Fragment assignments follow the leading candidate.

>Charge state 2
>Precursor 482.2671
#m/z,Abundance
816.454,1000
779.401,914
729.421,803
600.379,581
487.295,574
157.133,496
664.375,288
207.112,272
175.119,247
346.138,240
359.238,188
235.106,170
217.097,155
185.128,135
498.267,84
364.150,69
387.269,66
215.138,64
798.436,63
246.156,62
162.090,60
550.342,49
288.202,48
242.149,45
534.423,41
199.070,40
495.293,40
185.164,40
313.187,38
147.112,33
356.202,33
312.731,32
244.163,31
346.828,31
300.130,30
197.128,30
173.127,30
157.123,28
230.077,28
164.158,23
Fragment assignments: 175.119 [y1 +R], 246.156 [y2 +A], 359.238 [y3 +L], 487.295 [y4 +Q], 600.379 [y5 +I], 729.421 [y6 +E], 816.454 [y7 +S], 235.106 [b2 +FS], 364.150 [b3 +E], 798.436 [y7-H2O], 217.097 [b2-H2O], 346.138 [b3-H2O], 207.112 [a2], 157.133 [internal LA-CO], 185.128 [internal LA], 242.149 [internal IQ], 313.187 [internal QLA]
Hits:
  FSEIQLAR, probability 99%
Intensity explained: 71%
Bonds covered: 7 of 7
Protein's organism: Homo sapiens

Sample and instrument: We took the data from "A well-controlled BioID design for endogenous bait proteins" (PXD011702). The sample was prepared from Homo sapiens. Conditions of this sample: strain: HCT116; material: cells; treatment: doxorubicin and biotin; dose: doxorubicin 1 µM; biotin 50 µM; time: 24 h; medium: McCoy's 5A with dialyzed FBS; extract: streptavidin enrichment of biotinylated proteins. Protease: trypsin. Spectrometer: Q Exactive. Processing: isotope clusters collapsed and converted to charge 1; other peaks left as measured.